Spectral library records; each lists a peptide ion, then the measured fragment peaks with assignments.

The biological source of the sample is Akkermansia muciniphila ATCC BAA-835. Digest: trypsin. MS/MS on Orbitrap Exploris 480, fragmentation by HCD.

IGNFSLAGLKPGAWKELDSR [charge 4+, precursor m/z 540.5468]
#1 102.055 51 E immonium
#2 104.053 111
#3 110.071 73
#4 120.081 318 F immonium
#5 129.102 277
#6 171.113 44 b2
#7 172.072 50
#8 175.119 134 y1
#9 187.144 122
#10 194.104 41
#11 215.139 83
#12 228.134 79
#13 233.165 486
#14 234.124 42
#15 245.130 35
#16 261.160 432
#17 262.151 157 y2
#18 269.162 39
#19 345.682 231
#20 370.173 35
#21 387.199 249
#22 411.203 180
#23 440.262 139
#24 448.267 35
#25 478.276 172
#26 480.525 56
#27 480.770 41
#28 481.025 57
#29 509.045 43
#30 514.301 35 b15+++
#31 534.268 132
#32 579.801 86 y10++
#33 588.015 91
#34 593.304 52
#35 597.011 58
#36 597.348 69
#37 597.683 112
#38 608.388 40
#39 619.302 77 y5
#40 631.365 42
#41 636.384 93
#42 639.859 85
#43 640.026 43
#44 640.361 277
#45 643.849 47 y11++
#46 646.806 194
#47 665.308 106
#48 678.062 50
#49 678.389 90
#50 682.696 45 y19+++
#51 688.029 33
#52 690.357 999
#53 696.397 34
#54 703.348 261
#55 728.896 99 y13++
#56 764.417 193 y14++
#57 820.975 56 y15++
#58 821.397 692
#59 822.436 36
#60 864.472 98 y16++
#61 864.977 113 y16++ M+1
#62 934.486 41
#63 935.526 44
#64 1158.594 150 y10
Match confidence: 0.99

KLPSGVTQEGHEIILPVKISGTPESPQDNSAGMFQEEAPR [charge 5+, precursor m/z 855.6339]
#1 104.053 176 M immonium
#2 120.081 261 F immonium
#3 129.102 999
#4 226.119 143 PQ internal
#5 242.186 224 b2
#6 272.172 464 y2
#7 276.134 90 FQ internal
#8 314.135 84 PES internal
#9 341.145 238 PQD internal
#10 343.209 337 y3
#11 384.204 253
#12 438.714 110 y7++
#13 455.189 125 PQDN internal
#14 472.253 229 y4
#15 515.244 189
#16 524.211 82
#17 542.221 105 PQDNS internal
#18 568.271 135
#19 601.294 444 y5
#20 610.277 211
#21 624.814 102
#22 629.286 258
#23 632.320 195 b12++
#24 681.360 95
#25 683.418 129
#26 688.862 273 b13++
#27 700.362 101
#28 711.335 85 y6-H2O
#29 728.355 685
#30 745.396 579
#31 756.439 94
#32 757.356 149
#33 762.435 84 b22+++
#34 762.768 129 b22+++ M+1
#35 781.419 206
#36 781.667 177
#37 785.332 81
#38 785.922 203
#39 786.170 192
#40 801.947 537 b15++
#41 828.420 317
#42 837.807 110 b24+++
#43 838.138 202 b24+++ M+1
#44 838.859 122
#45 839.383 390
#46 860.811 128
#47 861.141 254
#48 866.816 206 b25+++
#49 867.145 360 b25+++ M+1
#50 876.422 661 y7
#51 900.004 179 b17++
#52 980.525 99
#53 996.539 107
#54 1007.464 157 y8
#55 1047.544 85
#56 1064.481 709 y9
#57 1135.522 331 y10
#58 1143.155 145 b22++
#59 1179.123 96
#60 1222.552 98 y11
#61 1256.696 89
#62 1299.744 92
#63 1300.234 176
#64 1361.711 90
Match confidence: 0.99

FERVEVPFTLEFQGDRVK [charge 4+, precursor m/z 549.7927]
#1 101.071 70 Q immonium
#2 102.055 57 E immonium
#3 120.081 532 F immonium
#4 129.102 159 y1-H2O
#5 147.113 59 y1
#6 167.081 75
#7 175.119 69
#8 184.108 58
#9 187.144 102 TL-CO internal
#10 199.180 291
#11 215.139 79 TL internal
#12 217.133 156 PF-CO internal
#13 227.175 78
#14 245.128 99 PF internal
#15 249.123 61 a2
#16 317.172 70
#17 331.168 114 b5++
#18 345.228 69
#19 346.177 75 PFT internal
#20 365.220 59
#21 366.705 130
#22 402.284 66 y3
#23 425.234 62 y7++
#24 429.230 82 b7++
#25 473.266 89
#26 473.586 67
#27 479.589 230 y12+++
#28 489.751 50 y8++
#29 500.274 55
#30 532.287 51 b4
#31 540.271 580
#32 546.295 93 y9++
#33 561.318 106
#34 563.319 124
#35 574.331 229 y5
#36 588.306 92 y10-NH3++
#37 596.819 306 y10++
#38 605.334 105
#39 633.336 92 a5
#40 653.861 999
#41 661.331 772 b5
#42 670.354 254 y11++
#43 689.379 75
#44 690.378 78
#45 691.379 108
#46 702.387 161 y6
#47 709.875 94 y12-H2O++
#48 711.376 105
#49 718.880 337 y12++
#50 723.898 81
#51 732.404 106 a6
#52 733.424 59
#53 760.399 521 b6
#54 834.450 79
#55 836.444 71
#56 837.448 118
#57 838.447 249
#58 849.458 185 y7
#59 895.611 60
#60 969.485 54
#61 978.500 169 y8
#62 1000.510 51
#63 1091.581 63 y9
#64 1192.627 87 y10
Match confidence: 0.99